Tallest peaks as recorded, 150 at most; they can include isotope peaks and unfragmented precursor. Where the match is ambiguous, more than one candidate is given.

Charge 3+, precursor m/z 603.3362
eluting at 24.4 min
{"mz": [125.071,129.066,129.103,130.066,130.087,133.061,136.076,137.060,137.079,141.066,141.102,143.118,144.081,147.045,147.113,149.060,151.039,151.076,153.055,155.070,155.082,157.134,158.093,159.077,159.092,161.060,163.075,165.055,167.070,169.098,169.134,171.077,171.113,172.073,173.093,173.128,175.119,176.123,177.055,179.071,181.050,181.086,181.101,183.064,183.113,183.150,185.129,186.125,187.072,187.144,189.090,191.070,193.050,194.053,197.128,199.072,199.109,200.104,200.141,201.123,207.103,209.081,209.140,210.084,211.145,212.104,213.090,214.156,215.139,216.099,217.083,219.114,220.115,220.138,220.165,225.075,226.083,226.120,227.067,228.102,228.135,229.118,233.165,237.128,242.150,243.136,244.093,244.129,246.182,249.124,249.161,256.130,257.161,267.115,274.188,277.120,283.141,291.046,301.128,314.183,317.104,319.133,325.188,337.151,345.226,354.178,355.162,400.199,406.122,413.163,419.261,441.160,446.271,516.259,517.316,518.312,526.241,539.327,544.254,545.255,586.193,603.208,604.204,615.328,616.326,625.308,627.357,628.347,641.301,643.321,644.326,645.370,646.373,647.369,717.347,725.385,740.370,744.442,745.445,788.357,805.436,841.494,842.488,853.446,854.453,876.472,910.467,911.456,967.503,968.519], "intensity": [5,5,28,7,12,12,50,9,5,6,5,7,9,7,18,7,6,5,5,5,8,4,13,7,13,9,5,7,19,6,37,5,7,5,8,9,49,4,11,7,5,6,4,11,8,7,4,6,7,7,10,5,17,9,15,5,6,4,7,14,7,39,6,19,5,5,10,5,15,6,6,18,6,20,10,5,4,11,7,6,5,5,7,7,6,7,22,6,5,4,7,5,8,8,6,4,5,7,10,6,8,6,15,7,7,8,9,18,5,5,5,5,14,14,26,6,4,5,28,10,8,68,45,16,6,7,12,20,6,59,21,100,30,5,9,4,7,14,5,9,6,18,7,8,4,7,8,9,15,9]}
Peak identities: y1 175.119; y2 274.188; y3 345.226; y4 446.271; y5 517.316; y6 645.370; y7 744.442; y8 841.494; b3 244.129; b5 544.254; b6 643.321; b7 740.370; b9 967.503; y1-NH3 158.093; y2-NH3 257.161; y6-H2O 627.357; y6-NH3 628.347; y6-H2O²⁺ 314.183; b3-H2O 226.120; b5-H2O 526.241; b6-H2O 625.308; a5 516.259; a6 615.328; int(PLN) 325.188; int(VYH) 400.199; immonium Y 136.076; immonium Y+i 137.079; y1+i 176.123; b5+i 545.255; a6+i 616.326; b6+i 644.326; y6+i 646.373; y7+i 745.445
Best candidate: GSVYHVPLNPVQATAVR
Certainty: 0.99
Modified residues: none | Molecular formula: C81H130N24O23 | Theoretical neutral mass: 1806.9741 Da | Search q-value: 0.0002 | Protein: Myosin-3 (MYO3, P36006) | Residues whose order the peaks leave open: G1-V3, Y4-H5, L8-N9

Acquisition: The material is from Saccharomyces cerevisiae. The proteins were cleaved with trypsin. Fragmentation by HCD; spectra measured on Q Exactive HF.